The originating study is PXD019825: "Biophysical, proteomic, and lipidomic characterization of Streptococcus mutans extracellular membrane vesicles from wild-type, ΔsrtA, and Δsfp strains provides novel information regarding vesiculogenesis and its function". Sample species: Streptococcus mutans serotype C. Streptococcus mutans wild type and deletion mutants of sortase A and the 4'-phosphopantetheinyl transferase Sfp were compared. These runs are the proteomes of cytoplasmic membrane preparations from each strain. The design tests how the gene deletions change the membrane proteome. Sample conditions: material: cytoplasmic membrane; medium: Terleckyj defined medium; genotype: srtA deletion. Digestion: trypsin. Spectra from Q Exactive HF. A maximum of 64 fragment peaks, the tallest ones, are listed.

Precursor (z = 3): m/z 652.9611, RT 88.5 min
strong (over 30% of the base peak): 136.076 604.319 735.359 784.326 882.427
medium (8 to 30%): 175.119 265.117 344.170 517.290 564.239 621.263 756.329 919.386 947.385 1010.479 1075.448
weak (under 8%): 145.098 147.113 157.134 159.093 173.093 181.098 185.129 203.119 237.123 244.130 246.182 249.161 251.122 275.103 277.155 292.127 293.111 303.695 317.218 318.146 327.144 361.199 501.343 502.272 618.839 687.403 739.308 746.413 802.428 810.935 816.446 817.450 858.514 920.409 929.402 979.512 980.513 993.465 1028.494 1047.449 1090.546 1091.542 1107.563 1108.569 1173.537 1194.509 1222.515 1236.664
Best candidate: RYEN(+0.98)GYYQFMSGVWR
Reliability: 0.90
PTMs: deamidation on N4
Chemical formula: C90H121N23O25S
Source protein: Glucosyltransferase-I (gtfB, P08987)
Neutral mass: 1955.861 Da
Order not shown by the fragments: R1-N4, G12-V13
Peak annotations:
- y1, 175.12
- y2, 361.20
- y4, 517.29
- y5, 604.32
- y6, 735.36
- y7, 882.43
- y8, 1010.48
- y9, 1173.54
- b4, 564.24
- b5, 621.26
- b6, 784.33
- b7, 947.39
- b8, 1075.45
- b9, 1222.52
- y2-NH3, 344.17
- y8-NH3, 993.47
- a6, 756.33
- a8, 1047.45
- internal SGV, 244.13
- internal YE-CO, 265.12
- internal YE-H2O, 275.10
- internal YQ, 292.13
- internal YE, 293.11
- immonium Y, 136.08
- immonium W, 159.09